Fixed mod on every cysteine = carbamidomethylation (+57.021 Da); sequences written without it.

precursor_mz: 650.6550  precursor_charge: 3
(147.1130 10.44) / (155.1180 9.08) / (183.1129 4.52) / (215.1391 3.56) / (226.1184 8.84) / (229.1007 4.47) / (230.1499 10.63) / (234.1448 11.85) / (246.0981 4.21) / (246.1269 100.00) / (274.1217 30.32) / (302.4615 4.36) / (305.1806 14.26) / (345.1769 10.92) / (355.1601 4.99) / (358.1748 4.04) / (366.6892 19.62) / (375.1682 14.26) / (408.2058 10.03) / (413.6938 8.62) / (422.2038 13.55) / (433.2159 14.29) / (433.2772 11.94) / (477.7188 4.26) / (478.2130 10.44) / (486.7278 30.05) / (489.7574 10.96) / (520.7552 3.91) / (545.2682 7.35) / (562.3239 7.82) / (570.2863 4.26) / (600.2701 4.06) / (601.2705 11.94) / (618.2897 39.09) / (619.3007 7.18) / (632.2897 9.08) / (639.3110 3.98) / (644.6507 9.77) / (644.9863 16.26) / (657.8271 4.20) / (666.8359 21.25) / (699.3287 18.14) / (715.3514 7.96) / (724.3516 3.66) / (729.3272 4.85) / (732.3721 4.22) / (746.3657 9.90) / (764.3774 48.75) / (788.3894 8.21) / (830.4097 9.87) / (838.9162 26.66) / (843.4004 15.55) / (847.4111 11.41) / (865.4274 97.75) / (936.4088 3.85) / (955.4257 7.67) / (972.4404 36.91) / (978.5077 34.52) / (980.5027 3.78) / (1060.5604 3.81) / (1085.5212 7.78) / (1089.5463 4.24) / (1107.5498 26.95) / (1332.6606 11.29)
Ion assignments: [(147.1130, "y1 +K"), (234.1448, "y2 +S"), (305.1806, "y3 +A"), (433.2772, "y4 +K"), (562.3239, "y5 +E"), (764.3774, "y7 +DS"), (865.4274, "y8 +T"), (433.2159, "y8^2+"), (978.5077, "y9 +L"), (489.7574, "y9^2+"), (1107.5498, "y10 +E"), (1332.6606, "y12 +PQ"), (666.8359, "y12^2+"), (724.3516, "y13^2+ +D"), (788.3894, "y14^2+ +K"), (838.9162, "y15^2+ +T"), (274.1217, "b2 +CL"), (375.1682, "b3 +T"), (618.2897, "b5 +KD"), (715.3514, "b6 +P"), (358.1748, "b6^2+"), (843.4004, "b7 +Q"), (422.2038, "b7^2+"), (972.4404, "b8 +E"), (486.7278, "b8^2+"), (1085.5212, "b9 +L"), (746.3657, "y7-H2O"), (847.4111, "y8-H2O"), (1089.5463, "y10-H2O"), (545.2682, "y10-H2O^2+"), (657.8271, "y12-H2O^2+"), (830.4097, "y15-NH3^2+"), (601.2705, "b5-NH3"), (413.6938, "b7-NH3^2+"), (955.4257, "b8-NH3"), (477.7188, "b8-H2O^2+"), (478.2130, "b8-NH3^2+"), (246.1269, "a2"), (644.6507, "precursor-H2O^3+"), (644.9863, "precursor-NH3^3+"), (215.1391, "internal LT"), (226.1184, "internal PQ"), (230.1499, "internal TK"), (345.1769, "internal TKD"), (355.1601, "internal PQE")]
ID: CLTKDPQELTDSEKASK 0.99
Chemical formula: C80H136N22O32S | Mass error: +1.0 ppm | Matched intensity: 86% | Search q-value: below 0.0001 | Observed mass: 1948.943 Da | Residues whose order the peaks leave open: C1-L2, D11-S12

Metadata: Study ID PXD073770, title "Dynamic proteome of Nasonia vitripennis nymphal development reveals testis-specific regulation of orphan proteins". Species sampled: Nasonia vitripennis. The protein sample was treated with trypsin for digestion. The mass spectrometer used for acquisition was Q Exactive HF.